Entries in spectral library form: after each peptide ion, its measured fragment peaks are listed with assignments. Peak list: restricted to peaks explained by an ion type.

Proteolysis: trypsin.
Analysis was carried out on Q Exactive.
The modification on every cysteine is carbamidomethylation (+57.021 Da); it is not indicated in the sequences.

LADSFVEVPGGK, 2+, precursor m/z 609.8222
86.097	98	immonium L/I
120.081	12	immonium F
129.102	4	y1-H2O
130.087	3	y1-NH3
147.113	3	y1
157.133	54	a2
185.128	38	b2
201.122	2	int(VE-CO)
203.066	12	int(DS)
212.102	3	int(PGG)
219.149	2	int(FV-CO)
229.118	4	int(VE)
247.144	2	int(FV)
261.156	3	y3
300.156	16	b3
332.124	4	int(DSF-H2O)
350.136	6	int(DSF)
358.208	100	y4
387.186	4	b4
457.275	15	y5
586.320	18	y6
685.388	23	y7
832.451	13	y8
919.484	8	y9
1034.521	17	y10
1105.543	7	y11
1106.555	8	y11 M+1
Estimated probability: 0.99

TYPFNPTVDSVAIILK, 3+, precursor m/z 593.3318
171.113	6	int(VA)
185.129	4	int(AI)
217.134	16	int(PF-CO)
227.176	4	int(II)
237.124	100	a2
245.129	16	int(PF)
258.145	3	int(SVA)
260.197	10	y2
265.118	15	b2
284.125	4	int(VDS-H2O)
298.213	5	int(AII)
302.135	5	int(VDS)
359.171	38	int(PFN)
371.229	3	int(SVAI)
373.172	10	int(DSVA)
373.281	10	y3
413.202	5	int(PTVD)
486.364	6	y4
557.271	3	int(PFNPT)
557.403	12	y5
623.282	4	b5
656.471	4	y6
743.503	8	y7
858.531	17	y8
957.600	10	y9
1155.698	7	y11
Estimated probability: 0.99

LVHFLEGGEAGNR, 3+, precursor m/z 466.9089
158.093	5	y1-NH3
159.077	6	int(EG-CO)
175.119	36	y1
185.165	20	a2
187.071	10	int(EG)
213.160	6	b2
237.135	7	int(VH)
272.137	7	y2-NH3
285.133	9	int(HF)
329.157	6	y3-NH3
346.183	86	y3
350.219	57	b3
417.220	100	y4
469.292	7	a4
497.289	27	b4
528.256	7	y5-H2O
546.266	8	y5
603.280	7	y6
610.370	8	b5
660.309	33	y7
Estimated probability: 0.99

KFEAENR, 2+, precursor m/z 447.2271
84.081	100	immonium K-NH3
101.108	10	a1
102.055	2	immonium E
120.081	4	immonium F
175.119	9	y1
259.145	3	b2-NH3
289.161	19	y2
438.713	10	prec-NH3^2
489.242	15	y4
618.284	32	y5
765.350	29	y6
Estimated probability: 0.99